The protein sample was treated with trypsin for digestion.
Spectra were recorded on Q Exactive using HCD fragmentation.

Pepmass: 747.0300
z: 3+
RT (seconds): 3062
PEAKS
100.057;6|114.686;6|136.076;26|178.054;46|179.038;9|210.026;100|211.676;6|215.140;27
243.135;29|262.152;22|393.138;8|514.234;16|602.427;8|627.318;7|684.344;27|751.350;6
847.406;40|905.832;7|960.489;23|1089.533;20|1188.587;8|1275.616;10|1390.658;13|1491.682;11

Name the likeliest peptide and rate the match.
LEYDNLTDSVEIYGIHDSR (confidence 90%)

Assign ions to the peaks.
136.076 immonium Y; 215.140 a2; 243.135 b2; 262.152 y2; 393.138 internal YDN; 514.234 y4; 627.318 y5; 684.344 y6; 847.406 y7; 960.489 y8; 1089.533 y9; 1188.587 y10; 1275.616 y11; 1390.658 y12; 1491.682 y13